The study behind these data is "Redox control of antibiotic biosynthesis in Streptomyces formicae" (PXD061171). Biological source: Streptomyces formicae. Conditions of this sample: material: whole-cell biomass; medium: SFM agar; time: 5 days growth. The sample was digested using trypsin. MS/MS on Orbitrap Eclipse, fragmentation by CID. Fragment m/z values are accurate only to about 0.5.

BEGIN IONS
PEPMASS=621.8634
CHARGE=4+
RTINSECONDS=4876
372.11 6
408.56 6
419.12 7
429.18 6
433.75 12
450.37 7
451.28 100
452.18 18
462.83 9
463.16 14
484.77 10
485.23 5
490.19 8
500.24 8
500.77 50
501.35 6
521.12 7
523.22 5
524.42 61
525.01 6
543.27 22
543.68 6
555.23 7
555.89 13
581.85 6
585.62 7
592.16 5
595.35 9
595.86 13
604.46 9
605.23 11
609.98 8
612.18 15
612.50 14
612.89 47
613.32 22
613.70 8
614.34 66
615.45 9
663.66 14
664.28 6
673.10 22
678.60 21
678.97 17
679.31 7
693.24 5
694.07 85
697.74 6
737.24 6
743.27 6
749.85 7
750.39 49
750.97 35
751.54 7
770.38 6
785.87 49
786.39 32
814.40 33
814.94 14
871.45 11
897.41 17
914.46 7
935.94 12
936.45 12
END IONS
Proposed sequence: (tmtpro)-EK(tmtpro)PFLYLAGNEYK(tmtpro) (confidence 0.99)
Explained intensity: 44% | Bonds covered: 10 of 12 | Protein match: Putative secreted protein (KY5_0172, A0A291Q0G6) | Residues: 247-259 | Observed mass: 2483.424 Da
Fragment ions:
  451.28 y1
  614.34 y2
  914.46 y5
  433.75 b2^2
  555.89 b4^2
  612.50 b5^2
  694.07 b6^2
  750.39 b7^2
  785.87 b8^2
  814.40 b9^2
  871.45 b10^2
  936.45 b11^2
  897.41 y5-NH3
  452.18 y1 13C
  615.45 y2 13C